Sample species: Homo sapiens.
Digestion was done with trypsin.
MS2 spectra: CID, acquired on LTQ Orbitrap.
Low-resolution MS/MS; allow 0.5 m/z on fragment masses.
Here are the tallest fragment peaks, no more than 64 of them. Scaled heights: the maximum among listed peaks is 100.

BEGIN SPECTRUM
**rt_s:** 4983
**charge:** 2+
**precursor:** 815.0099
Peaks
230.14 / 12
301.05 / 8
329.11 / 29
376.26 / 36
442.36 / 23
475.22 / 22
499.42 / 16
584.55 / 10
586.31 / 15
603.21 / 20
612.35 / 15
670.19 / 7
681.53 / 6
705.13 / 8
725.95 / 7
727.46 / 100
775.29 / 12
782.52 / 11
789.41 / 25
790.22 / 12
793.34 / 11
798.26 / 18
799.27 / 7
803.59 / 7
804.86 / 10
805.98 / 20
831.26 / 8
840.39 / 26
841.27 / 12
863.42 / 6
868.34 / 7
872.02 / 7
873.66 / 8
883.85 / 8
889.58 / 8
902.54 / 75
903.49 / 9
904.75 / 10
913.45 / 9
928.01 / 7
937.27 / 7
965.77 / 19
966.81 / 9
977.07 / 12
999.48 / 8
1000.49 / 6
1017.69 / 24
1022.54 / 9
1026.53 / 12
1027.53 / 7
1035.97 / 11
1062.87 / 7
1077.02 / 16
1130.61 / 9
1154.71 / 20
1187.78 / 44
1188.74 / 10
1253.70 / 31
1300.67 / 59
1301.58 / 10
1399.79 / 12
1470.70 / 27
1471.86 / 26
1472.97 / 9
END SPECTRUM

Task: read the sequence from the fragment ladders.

Neutral mass 1628.005 Da (precursor m/z 815.0099, 2+).

y series, C-terminal residue first, counted from water plus a proton (19.018):
y1 376.26: +357.24 = K(+229.16)
y2 475.22: +98.96 = V
y3 603.21: +127.99 = Q
y4 789.41: +186.20 = W
y5 902.54: +113.13 = L/I
y6 1017.69: +115.15 = D
y7 1130.61: +112.92 = L/I
y8 1187.78: +57.17 = G
y9 1300.67: +112.89 = L/I
MH+ minus the last y ion: 328.34 = V with the terminal +229.16

Beginning at a proton (1.007), read the b ions from the N-terminus:
b1 329.11: +328.10 = V with the terminal +229.16
b2 442.36: +113.25 = L/I
b3 499.42: +57.06 = G
b4 612.35: +112.93 = L/I
b5 727.46: +115.11 = D
b6 840.39: +112.93 = L/I
b7 1026.53: +186.14 = W
b8 1154.71: +128.18 = Q
b9 1253.70: +98.99 = V
From the final b ion to the full peptide (MH+, water subtracted): 357.30 = K(+229.16)

For the matched peptide, [TMT6plex]-VLGLDLWQVK[TMT6plex], the calculated mass is 1628.007 Da. The ladders do not distinguish L from I.

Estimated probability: 0.99
Ions assigned:
a1 301.05
b1 329.11
y1 376.26
b2 442.36
y2 475.22
b3 499.42
y3-NH3 586.31
y3 603.21
b4 612.35
b5 727.46
y4 789.41
y4 isotope 790.22
prec-H2O^2 805.98
b6 840.39
b6 isotope 841.27
y5 902.54
y5 isotope 903.49
y6-H2O 999.48
y6 1017.69
b7 1026.53
b7 isotope 1027.53
y7 1130.61
b8 1154.71
y8 1187.78
y8 isotope 1188.74
b9 1253.70
y9 1300.67
y9 isotope 1301.58